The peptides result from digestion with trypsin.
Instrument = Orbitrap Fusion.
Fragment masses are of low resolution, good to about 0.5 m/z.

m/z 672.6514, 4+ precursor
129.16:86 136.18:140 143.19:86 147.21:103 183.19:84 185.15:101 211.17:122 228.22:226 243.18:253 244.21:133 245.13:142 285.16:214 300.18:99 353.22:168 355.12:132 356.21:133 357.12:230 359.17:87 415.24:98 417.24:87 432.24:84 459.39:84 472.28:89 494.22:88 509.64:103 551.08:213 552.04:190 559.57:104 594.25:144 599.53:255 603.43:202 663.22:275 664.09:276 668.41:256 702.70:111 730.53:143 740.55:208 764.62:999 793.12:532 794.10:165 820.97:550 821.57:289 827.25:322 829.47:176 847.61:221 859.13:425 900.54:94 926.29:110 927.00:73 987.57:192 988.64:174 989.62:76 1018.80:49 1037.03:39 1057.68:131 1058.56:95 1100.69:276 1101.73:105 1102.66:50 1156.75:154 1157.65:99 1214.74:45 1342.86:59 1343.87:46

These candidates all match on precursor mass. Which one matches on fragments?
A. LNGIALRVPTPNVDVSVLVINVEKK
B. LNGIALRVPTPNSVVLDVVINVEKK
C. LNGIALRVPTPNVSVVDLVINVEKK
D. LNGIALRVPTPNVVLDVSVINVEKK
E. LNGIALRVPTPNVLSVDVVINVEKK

C, sequence LNGIALRVPTPNVSVVDLVINVEKK. Matched b and y ions by option: 17 for A, 16 for B, 20 for C, 16 for D and 16 for E.

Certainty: confident, 99%
Labelled peaks: 147.21 [y1]; 730.53 [y6]; 829.47 [y7]; 415.24 [y7++]; 1057.68 [y9]; 1156.75 [y10]; 1342.86 [y12]; 827.25 [y15++]; 926.29 [y17++]; 740.55 [y20+++]; 820.97 [y23+++]; 859.13 [y24+++]; 228.22 [b2]; 285.16 [b3]; 211.17 [b2-NH3]; 1018.80 [b10-NH3]; 668.41 [p-H2O++++]; 1058.56 [y9 isotope]; 1157.65 [y10 isotope]; 1343.87 [y12 isotope]